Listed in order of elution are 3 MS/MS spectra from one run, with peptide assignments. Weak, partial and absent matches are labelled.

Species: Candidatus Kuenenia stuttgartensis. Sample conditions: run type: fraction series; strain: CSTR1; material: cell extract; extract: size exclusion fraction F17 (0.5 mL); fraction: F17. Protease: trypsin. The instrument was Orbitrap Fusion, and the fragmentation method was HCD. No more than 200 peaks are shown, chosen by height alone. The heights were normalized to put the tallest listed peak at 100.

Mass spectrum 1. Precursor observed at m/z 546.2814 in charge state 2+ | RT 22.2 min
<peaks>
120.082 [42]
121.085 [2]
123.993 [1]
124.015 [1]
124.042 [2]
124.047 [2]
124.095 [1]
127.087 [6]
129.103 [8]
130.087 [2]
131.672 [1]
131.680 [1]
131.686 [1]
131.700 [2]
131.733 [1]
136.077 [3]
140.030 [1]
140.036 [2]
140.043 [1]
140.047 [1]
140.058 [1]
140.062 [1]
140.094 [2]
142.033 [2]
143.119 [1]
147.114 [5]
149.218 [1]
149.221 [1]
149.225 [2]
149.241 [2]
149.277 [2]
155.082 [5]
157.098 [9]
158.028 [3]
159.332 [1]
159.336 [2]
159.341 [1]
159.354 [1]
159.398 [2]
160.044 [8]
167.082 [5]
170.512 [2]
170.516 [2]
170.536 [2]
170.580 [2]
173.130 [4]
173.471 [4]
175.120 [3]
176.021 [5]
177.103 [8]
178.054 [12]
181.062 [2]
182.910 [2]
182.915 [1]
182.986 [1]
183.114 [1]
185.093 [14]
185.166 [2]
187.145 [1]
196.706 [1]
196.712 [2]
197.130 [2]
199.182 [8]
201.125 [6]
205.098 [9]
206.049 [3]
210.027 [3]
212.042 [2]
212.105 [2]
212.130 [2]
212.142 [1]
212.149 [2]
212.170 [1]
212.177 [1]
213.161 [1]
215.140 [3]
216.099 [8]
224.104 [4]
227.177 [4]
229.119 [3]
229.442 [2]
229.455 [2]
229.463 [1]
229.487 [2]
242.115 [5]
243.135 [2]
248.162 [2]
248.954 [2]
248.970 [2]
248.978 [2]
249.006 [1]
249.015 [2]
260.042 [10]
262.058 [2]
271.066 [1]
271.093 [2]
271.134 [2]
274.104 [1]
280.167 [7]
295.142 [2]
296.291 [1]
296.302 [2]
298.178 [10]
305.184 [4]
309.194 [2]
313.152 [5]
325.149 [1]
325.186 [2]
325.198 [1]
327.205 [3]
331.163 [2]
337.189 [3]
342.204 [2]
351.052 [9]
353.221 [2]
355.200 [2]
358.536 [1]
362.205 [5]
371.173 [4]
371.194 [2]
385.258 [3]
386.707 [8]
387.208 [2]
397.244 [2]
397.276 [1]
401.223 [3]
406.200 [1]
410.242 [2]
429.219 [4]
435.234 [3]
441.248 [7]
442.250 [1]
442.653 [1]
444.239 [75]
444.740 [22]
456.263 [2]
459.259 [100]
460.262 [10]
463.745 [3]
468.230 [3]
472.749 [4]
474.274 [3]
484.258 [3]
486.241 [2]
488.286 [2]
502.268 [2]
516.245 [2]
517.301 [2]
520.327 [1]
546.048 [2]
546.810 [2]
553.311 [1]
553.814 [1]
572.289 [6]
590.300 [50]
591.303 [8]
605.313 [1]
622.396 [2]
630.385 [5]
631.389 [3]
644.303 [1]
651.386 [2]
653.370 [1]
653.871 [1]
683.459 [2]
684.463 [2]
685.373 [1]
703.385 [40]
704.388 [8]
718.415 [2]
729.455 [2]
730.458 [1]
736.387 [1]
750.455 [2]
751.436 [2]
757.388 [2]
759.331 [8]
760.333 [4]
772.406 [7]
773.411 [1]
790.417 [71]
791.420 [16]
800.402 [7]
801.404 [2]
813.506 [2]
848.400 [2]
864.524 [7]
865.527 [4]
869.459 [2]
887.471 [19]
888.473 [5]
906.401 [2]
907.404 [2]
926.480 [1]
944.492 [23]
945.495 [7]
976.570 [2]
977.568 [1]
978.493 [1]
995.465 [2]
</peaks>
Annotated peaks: 147.11 is y1 +K; 248.16 is y2 +T; 305.18 is y3 +G; 362.21 is y4 +G; 459.26 is y5 +P; 590.30 is y6 +M; 703.39 is y7 +L; 790.42 is y8 +S; 887.47 is y9 +P; 444.24 is y9(2+); 944.49 is y10 +G; 472.75 is y10(2+); 205.10 is b2 +FG; 502.27 is b5 +PSL; 129.10 is y1-H2O; 130.09 is y1-NH3; 441.25 is y5-H2O; 572.29 is y6-H2O; 685.37 is y7-H2O; 772.41 is y8-H2O; 386.71 is y8-H2O(2+); 869.46 is y9-H2O; 435.23 is y9-H2O(2+); 926.48 is y10-H2O; 463.75 is y10-H2O(2+); 371.17 is b4-H2O; 484.26 is b5-H2O; 177.10 is a2; 474.27 is a5; 127.09 is int(GP-CO); 155.08 is int(GP); 157.10 is int(PS-CO); 167.08 is int(PS-H2O); 173.13 is int(SL-CO); 183.11 is int(SL-H2O); 185.09 is int(PS); 201.13 is int(SL); 212.11 is int(PGG); 216.10 is int(GGT); 224.10 is int(GPS-H2O); 242.12 is int(GPS); 280.17 is int(PSL-H2O); 298.18 is int(PSL); 313.15 is int(PGGT); 355.20 is int(GPSL); 429.22 is int(PSLM); 120.08 is imm. F; 121.09 is imm. F isotope; 387.21 is y8-H2O(2+) isotope; 442.25 is y5-H2O isotope; 444.74 is y9(2+) isotope; 460.26 is y5 isotope; 591.30 is y6 isotope; 704.39 is y7 isotope; 773.41 is y8-H2O isotope; 791.42 is y8 isotope; 888.47 is y9 isotope; 945.50 is y10 isotope
Match: FGPSLMPGGTK
Conf.: secure, 99%
Other candidates: none
Mods: none | Formula: C49H78N12O14S | Matched intensity: 68% | Observed mass: 1090.548 Da

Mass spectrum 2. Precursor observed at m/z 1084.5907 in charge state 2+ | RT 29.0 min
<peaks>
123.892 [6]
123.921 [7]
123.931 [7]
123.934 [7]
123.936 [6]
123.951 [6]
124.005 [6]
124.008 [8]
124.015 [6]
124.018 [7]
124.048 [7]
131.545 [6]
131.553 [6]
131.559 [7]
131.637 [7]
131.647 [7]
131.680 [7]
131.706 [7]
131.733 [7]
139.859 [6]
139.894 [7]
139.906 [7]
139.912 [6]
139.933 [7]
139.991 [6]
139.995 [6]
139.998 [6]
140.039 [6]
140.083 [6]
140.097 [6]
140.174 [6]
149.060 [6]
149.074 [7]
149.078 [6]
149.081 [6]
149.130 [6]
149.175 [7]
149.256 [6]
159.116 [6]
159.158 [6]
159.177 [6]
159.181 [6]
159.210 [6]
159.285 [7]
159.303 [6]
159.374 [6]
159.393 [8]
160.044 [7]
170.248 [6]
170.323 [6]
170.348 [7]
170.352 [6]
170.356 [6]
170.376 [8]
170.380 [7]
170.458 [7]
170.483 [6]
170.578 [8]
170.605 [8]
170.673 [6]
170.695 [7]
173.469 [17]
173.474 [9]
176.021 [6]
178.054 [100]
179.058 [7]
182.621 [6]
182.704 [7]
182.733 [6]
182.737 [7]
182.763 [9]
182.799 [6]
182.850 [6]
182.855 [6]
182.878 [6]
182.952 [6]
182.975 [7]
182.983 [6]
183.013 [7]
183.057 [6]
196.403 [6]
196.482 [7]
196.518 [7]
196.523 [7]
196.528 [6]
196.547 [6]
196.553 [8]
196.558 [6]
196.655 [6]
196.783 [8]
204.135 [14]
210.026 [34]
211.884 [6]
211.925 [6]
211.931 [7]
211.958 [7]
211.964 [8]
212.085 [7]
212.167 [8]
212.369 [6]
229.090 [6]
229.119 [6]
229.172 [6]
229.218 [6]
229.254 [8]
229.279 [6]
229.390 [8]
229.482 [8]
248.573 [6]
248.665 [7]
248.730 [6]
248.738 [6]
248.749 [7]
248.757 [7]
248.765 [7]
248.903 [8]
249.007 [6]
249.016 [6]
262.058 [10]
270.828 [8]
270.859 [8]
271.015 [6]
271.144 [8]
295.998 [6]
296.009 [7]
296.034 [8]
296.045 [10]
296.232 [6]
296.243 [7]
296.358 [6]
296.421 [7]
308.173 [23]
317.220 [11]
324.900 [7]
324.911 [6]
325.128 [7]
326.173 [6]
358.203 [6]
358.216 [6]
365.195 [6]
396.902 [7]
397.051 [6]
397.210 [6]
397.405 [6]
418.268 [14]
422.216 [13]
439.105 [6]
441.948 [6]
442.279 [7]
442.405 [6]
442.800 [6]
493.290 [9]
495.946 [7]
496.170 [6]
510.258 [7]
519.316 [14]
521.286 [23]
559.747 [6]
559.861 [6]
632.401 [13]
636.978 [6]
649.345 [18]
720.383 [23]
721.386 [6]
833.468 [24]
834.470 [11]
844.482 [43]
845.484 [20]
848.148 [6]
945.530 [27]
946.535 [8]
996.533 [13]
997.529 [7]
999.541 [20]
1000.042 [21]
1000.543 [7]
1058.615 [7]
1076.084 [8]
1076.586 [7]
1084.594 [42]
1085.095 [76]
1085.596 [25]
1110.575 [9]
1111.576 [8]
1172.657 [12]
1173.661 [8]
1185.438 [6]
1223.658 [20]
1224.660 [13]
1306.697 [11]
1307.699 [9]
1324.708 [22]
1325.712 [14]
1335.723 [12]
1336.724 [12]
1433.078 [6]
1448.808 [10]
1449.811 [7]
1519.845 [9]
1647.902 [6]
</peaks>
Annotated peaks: 204.14 is y2 +GK; 317.22 is y3 +L; 418.27 is y4 +T; 519.32 is y5 +T; 632.40 is y6 +L; 844.48 is y8 +PD; 945.53 is y9 +T; 1058.62 is y10 +I; 1172.66 is y11 +N; 1335.72 is y12 +Y; 1448.81 is y13 +L; 1519.85 is y14 +A; 1647.90 is y15 +Q; 999.54 is y19(2+); 308.17 is b3 +VAH; 365.20 is b4 +G; 422.22 is b5 +G; 521.29 is b6 +V; 649.35 is b7 +Q; 720.38 is b8 +A; 833.47 is b9 +L; 996.53 is b10 +Y; 1110.58 is b11 +N; 1223.66 is b12 +I; 1324.71 is b13 +T; 1306.70 is b13-H2O; 493.29 is a6; 1076.08 is p-NH3(2+); 1084.59 is p(2+); 326.17 is int(PDL); 721.39 is b8 isotope; 834.47 is b9 isotope; 845.48 is y8 isotope; 946.54 is y9 isotope; 997.53 is b10 isotope; 1000.04 is y19(2+) isotope; 1000.54 is y19(2+) 2nd isotope; 1076.59 is p-NH3(2+) isotope; 1085.10 is p(2+) isotope; 1085.60 is p(2+) 2nd isotope; 1111.58 is b11 isotope; 1173.66 is y11 isotope; 1224.66 is b12 isotope; 1307.70 is b13-H2O isotope; 1325.71 is b13 isotope; 1336.72 is y12 isotope; 1449.81 is y13 isotope
Match: VAHGGVQALYNITPDLTTLGK
Conf.: secure, 99%
Other candidates: none
Mods: none | Formula: C97H158N26O30 | Matched intensity: 39% | Observed mass: 2167.167 Da

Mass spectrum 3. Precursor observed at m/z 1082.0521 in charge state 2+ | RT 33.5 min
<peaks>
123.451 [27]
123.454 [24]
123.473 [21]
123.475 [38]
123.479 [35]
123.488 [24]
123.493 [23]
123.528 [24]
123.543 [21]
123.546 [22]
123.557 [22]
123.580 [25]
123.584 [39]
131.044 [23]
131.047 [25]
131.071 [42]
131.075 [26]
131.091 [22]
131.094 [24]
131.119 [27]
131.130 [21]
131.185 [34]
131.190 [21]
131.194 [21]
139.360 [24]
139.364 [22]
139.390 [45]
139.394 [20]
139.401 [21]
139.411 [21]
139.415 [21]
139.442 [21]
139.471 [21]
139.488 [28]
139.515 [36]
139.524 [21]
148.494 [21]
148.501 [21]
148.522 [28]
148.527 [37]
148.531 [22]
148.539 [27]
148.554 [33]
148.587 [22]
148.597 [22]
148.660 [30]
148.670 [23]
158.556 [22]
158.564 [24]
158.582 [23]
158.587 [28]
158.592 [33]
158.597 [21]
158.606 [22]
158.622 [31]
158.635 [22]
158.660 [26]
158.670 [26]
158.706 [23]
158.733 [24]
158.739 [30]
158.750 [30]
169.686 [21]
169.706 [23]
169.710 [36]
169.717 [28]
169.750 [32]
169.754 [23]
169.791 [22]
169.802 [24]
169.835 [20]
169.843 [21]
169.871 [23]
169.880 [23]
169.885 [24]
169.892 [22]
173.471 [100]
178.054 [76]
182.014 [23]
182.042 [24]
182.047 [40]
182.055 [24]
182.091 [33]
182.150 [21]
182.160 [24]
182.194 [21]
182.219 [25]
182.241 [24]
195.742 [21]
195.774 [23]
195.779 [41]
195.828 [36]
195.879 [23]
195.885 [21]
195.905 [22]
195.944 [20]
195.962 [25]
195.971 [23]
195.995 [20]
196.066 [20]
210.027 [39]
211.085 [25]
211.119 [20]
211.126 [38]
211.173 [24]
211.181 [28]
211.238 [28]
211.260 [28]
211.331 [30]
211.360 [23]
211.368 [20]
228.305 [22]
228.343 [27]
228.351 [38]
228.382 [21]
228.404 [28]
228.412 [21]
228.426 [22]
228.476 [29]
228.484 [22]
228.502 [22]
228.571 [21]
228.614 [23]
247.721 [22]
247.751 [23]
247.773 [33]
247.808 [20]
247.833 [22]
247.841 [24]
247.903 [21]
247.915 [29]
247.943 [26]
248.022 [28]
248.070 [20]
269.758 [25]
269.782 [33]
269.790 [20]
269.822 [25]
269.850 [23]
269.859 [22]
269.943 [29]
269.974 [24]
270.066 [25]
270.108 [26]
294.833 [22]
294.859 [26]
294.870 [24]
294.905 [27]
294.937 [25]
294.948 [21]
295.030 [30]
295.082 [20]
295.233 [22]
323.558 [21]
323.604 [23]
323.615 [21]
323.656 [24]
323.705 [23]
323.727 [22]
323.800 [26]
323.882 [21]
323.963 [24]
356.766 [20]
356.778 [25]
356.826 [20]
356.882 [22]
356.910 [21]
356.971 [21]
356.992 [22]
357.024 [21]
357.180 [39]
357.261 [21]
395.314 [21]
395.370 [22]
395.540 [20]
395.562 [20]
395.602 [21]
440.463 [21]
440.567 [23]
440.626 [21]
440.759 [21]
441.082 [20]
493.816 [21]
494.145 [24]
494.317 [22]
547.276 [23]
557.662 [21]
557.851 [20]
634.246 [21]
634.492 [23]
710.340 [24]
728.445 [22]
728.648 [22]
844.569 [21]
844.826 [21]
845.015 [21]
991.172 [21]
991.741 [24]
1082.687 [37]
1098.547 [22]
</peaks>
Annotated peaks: 547.28 is y5; 710.34 is y6 +Y; 1098.55 is y9 +QFL; 357.18 is b3 +IQD
Match: IQDPIEANAIQFLYGEDVK
Conf.: uncertain, 60%
Other candidates: none of these - uncertain, 40%
Observed mass: 2162.090 Da